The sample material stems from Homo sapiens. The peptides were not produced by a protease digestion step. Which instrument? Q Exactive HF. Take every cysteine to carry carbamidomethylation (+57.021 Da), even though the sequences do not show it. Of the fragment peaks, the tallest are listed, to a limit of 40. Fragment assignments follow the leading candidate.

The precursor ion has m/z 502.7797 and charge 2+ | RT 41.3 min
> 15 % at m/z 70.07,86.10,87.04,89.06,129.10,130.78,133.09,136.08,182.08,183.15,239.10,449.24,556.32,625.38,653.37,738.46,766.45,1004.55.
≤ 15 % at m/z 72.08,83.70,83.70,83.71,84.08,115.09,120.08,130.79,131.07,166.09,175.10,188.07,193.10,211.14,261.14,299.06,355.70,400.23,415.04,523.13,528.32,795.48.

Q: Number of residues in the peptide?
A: 9 residues in total.

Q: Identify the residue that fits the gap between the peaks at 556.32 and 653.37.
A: The peaks are 97.05 apart, matching proline (P) with residue mass 97.05.

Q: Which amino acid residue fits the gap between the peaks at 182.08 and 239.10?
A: It works out to 57.02, which fits glycine (G) (residue mass 57.02).

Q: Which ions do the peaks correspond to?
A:
y1 182.08
y2 239.10
y4 449.24
b3 400.23
b5 556.32
b6 653.37
b7 766.45
a5 528.32
a6 625.38
a7 738.46
precursor 1004.55
immonium P 70.07
immonium V 72.08
immonium K-NH3 84.08
immonium L/I 86.10
immonium Y 136.08

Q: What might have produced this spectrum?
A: RKDGVPIGY
Confidence in the match: confident
Alternatives: none in contention

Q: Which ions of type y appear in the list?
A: y1, y2 and y4.